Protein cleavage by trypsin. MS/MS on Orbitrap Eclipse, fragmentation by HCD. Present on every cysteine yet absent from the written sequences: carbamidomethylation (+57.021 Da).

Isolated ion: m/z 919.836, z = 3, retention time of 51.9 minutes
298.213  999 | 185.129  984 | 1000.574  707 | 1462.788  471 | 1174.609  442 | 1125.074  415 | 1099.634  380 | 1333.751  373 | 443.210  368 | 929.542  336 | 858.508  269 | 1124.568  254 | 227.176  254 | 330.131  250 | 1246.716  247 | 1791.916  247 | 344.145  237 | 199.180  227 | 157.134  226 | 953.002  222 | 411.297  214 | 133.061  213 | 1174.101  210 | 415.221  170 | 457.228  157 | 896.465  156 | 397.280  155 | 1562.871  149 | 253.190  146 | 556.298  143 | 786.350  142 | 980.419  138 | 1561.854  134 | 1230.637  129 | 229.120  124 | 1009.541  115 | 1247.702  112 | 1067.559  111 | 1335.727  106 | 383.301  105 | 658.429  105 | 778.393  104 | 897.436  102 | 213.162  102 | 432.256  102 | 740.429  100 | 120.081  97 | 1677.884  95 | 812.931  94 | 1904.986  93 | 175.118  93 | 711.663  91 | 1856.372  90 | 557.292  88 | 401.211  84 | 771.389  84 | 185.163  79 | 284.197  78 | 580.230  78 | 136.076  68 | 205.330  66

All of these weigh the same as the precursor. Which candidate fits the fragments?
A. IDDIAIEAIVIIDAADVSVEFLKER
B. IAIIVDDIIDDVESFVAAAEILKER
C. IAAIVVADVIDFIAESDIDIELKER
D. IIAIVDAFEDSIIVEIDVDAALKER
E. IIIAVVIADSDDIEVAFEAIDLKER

B, peptide IAIIVDDIIDDVESFVAAAEILKER. Number of matched b and y ions: 5 for A, 23 for B, 4 for C, 9 for D and 6 for E.

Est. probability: 0.99
Peak annotations: 120.081 is imm. F; 157.134 is a2; 175.118 is y1; 185.129 is b2; 185.163 is internal IV-CO; 199.180 is internal II-CO; 213.162 is internal IV; 227.176 is internal II; 229.120 is internal DI; 298.213 is b3; 330.131 is internal VDD; 344.145 is internal DDI; 383.301 is a4; 397.280 is internal AIIV; 411.297 is b4; 432.256 is y3; 457.228 is internal DDII; 658.429 is y5; 740.429 is b7; 858.508 is y7; 896.465 is y16^2+; 929.542 is y8; 953.002 is y17^2+; 1000.574 is y9; 1009.541 is y18^2+; 1099.634 is y10; 1124.568 is y20^2+; 1125.074 is y20^2+ isotope; 1174.101 is y21^2+; 1174.609 is y21^2+ isotope; 1230.637 is y22^2+; 1246.716 is y11; 1333.751 is y12; 1462.788 is y13; 1561.854 is y14; 1791.916 is y16; 1904.986 is y17